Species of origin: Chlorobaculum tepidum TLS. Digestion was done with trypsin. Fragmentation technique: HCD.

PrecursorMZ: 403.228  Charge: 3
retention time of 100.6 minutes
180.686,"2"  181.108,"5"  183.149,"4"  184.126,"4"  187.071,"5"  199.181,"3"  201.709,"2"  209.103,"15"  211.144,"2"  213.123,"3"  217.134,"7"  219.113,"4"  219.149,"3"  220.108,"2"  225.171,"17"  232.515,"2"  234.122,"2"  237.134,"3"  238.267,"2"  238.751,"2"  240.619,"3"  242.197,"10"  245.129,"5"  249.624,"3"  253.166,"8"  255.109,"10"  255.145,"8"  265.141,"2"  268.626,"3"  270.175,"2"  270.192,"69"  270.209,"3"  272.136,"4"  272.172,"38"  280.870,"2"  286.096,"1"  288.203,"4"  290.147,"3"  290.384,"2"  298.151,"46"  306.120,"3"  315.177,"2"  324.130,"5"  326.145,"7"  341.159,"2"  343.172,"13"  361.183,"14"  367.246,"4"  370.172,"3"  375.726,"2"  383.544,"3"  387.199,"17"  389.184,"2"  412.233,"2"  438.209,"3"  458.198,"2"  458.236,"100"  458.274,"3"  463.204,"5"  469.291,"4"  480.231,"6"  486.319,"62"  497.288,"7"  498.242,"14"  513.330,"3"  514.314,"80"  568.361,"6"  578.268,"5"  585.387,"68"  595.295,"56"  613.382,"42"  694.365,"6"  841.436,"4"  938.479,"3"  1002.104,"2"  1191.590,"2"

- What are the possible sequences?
  RLPFVHADRP (99%)

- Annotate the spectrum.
  y(2) at 272.172; y(3) at 387.199; y(4) at 458.236; y(5) at 595.295; y(5)^2+ at 298.151; y(6) at 694.365; y(7) at 841.436; y(8) at 938.479; b(2) at 270.192; b(3) at 367.246; b(3)^2+ at 184.126; b(4) at 514.314; b(5) at 613.382; b(6)^2+ at 375.726; y(2)-NH3 at 255.145; y(3)-NH3 at 370.172; y(5)-NH3 at 578.268; b(2)-NH3 at 253.166; b(4)-NH3 at 497.288; a(2) at 242.197; a(4) at 486.319; a(5) at 585.387; int. HA-CO at 181.108; int. LP-CO at 183.149; int. AD at 187.071; int. HA at 209.103; int. LP at 211.144; int. PF-CO at 217.134; int. VH at 237.134; int. PF at 245.129; int. DR at 272.136; int. HAD at 324.130; int. ADR at 343.172; int. HADR at 480.231

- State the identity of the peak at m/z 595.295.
  You are looking at y(5) at m/z 595.295, which corresponds to the last 5 residues (HADRP), charge 1+.